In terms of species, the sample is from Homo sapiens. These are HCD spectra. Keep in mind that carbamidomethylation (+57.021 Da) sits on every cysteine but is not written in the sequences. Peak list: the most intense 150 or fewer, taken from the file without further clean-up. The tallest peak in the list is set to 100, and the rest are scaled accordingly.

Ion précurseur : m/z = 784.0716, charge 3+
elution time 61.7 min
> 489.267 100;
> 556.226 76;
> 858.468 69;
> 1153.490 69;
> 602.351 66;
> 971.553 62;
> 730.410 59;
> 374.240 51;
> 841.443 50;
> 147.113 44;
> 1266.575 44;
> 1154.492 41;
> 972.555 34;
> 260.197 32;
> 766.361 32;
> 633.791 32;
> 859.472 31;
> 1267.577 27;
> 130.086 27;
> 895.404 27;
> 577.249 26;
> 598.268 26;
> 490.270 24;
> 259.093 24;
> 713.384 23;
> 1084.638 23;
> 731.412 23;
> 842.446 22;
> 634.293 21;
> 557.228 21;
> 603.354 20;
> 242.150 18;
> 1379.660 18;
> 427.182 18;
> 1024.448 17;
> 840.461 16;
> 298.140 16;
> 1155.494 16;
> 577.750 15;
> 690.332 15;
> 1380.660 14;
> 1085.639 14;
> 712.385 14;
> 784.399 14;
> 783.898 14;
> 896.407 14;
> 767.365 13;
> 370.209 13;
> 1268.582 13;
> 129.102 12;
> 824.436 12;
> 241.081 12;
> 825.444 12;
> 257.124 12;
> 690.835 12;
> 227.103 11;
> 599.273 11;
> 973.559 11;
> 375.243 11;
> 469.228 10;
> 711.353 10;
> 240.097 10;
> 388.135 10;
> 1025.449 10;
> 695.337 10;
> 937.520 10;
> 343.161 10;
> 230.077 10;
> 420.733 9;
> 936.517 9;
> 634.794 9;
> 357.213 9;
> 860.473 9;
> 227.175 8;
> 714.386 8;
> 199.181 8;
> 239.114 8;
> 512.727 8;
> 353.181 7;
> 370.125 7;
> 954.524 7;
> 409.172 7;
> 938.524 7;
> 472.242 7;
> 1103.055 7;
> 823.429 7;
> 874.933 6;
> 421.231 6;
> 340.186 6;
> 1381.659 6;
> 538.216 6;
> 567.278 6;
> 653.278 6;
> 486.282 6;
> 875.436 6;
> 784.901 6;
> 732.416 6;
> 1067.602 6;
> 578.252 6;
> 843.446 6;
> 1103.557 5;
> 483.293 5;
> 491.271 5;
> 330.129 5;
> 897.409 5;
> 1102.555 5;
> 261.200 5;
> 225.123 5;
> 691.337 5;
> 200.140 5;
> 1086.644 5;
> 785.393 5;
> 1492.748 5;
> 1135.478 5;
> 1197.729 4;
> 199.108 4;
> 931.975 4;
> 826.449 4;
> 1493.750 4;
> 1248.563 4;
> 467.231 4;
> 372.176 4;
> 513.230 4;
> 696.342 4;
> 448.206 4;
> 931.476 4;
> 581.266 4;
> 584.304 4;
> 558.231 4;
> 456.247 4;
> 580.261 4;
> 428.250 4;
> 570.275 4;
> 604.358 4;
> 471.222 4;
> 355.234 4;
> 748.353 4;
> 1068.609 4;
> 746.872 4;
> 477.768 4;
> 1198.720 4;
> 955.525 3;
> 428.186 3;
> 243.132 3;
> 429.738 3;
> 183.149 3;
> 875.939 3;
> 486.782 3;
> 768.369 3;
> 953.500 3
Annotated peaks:
147.113 → y1
260.197 → y2
374.240 → y3
489.267 → y4
602.351 → y5
730.410 → y6
858.468 → y7
429.738 → y7++
971.553 → y8
486.282 → y8++
1084.638 → y9
1197.729 → y10
227.103 → b2
298.140 → b3
427.182 → b4
556.226 → b5
653.278 → b6
766.361 → b7
895.404 → b8
1024.448 → b9
1153.490 → b10
1266.575 → b11
1379.660 → b12
1492.748 → b13
129.102 → y1-H2O
130.086 → y1-NH3
357.213 → y3-NH3
472.242 → y4-NH3
713.384 → y6-NH3
840.461 → y7-H2O
841.443 → y7-NH3
420.733 → y7-H2O++
954.524 → y8-NH3
477.768 → y8-NH3++
1067.602 → y9-NH3
409.172 → b4-H2O
538.216 → b5-H2O
748.353 → b7-H2O
1135.478 → b10-H2O
1248.563 → b11-H2O
199.108 → a2
199.181 → LL-CO internal
227.175 → LL internal
230.077 → DN internal
241.081 → EE-H2O internal
242.150 → LQ internal
257.124 → QQ internal
259.093 → EE internal
330.129 → EAE internal
340.186 → EPI internal
343.161 → IDN internal
355.234 → LLQ internal
370.125 → EEE-H2O internal
370.209 → LQQ internal
372.176 → IEE internal
388.135 → EEE internal
456.247 → IDNI internal
469.228 → EEPI internal
471.222 → QIDN internal
483.293 → LLQQ internal
598.268 → PIEEE internal
711.353 → PIEEEL internal
261.200 → y2 isotope
375.243 → y3 isotope
421.231 → y7-H2O++ isotope
428.186 → b4 isotope
486.782 → y8++ isotope
490.270 → y4 isotope
491.271 → y4 2nd isotope
557.228 → b5 isotope
558.231 → b5 2nd isotope
599.273 → PIEEE internal isotope
603.354 → y5 isotope
604.358 → y5 2nd isotope
714.386 → y6-NH3 isotope
731.412 → y6 isotope
732.416 → y6 2nd isotope
767.365 → b7 isotope
768.369 → b7 2nd isotope
842.446 → y7-NH3 isotope
843.446 → y7-NH3 2nd isotope
859.472 → y7 isotope
860.473 → y7 2nd isotope
896.407 → b8 isotope
897.409 → b8 2nd isotope
955.525 → y8-NH3 isotope
972.555 → y8 isotope
973.559 → y8 2nd isotope
1025.449 → b9 isotope
1068.609 → y9-NH3 isotope
1085.639 → y9 isotope
1086.644 → y9 2nd isotope
1154.492 → b10 isotope
1155.494 → b10 2nd isotope
1267.577 → b11 isotope
1268.582 → b11 2nd isotope
1380.660 → b12 isotope
1381.659 → b12 2nd isotope
1493.750 → b13 isotope
Best match: PEAEEPIEEELLLQQIDNIK, high, 99%
Modified residues: none; Calculated mass: 2349.1951 Da; Error: -0.9 ppm; Bond coverage: 18 of 19; Source protein: Rabenosyn-5 (RBSN, Q9H1K0); Location: 728-747; Species: Homo sapiens; Residues the ladder does not order: P1-E2